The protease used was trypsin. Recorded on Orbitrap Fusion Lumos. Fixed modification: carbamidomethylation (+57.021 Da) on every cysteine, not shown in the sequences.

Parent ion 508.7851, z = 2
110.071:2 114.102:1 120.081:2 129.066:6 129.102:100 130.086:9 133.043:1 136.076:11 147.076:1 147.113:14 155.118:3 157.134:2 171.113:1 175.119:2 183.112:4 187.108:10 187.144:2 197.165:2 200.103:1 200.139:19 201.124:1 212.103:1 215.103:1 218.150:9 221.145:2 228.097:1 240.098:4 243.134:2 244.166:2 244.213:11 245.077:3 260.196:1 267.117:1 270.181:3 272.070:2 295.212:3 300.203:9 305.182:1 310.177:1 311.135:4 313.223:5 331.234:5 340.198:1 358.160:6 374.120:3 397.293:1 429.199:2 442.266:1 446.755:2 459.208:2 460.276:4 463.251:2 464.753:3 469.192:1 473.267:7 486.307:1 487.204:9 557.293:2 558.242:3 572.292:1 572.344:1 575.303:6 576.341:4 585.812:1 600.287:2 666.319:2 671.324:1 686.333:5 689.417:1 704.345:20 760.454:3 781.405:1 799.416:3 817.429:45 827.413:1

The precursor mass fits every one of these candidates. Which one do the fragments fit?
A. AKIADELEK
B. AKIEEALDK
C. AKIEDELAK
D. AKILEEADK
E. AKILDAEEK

C: AKIEDELAK.

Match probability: 99%
Peak labels: y(1)-H2O at 129.102, y(1)-NH3 at 130.086, y(1) at 147.113, b(2)-NH3 at 183.112, b(2) at 200.139, y(2)-NH3 at 201.124, y(2) at 218.150, b(3)-H2O at 295.212, b(3) at 313.223, y(3) at 331.234, int. IED at 358.160, int. EDE at 374.120, int. DELA at 429.199, b(4) at 442.266, y(4) at 460.276, y(8)-NH3 2+ at 464.753, y(8) 2+ at 473.267, int. IEDE at 487.204, b(5) at 557.293, y(5) at 575.303, b(6) at 686.333, y(6) at 704.345, b(7)-H2O at 781.405, b(7) at 799.416, y(7) at 817.429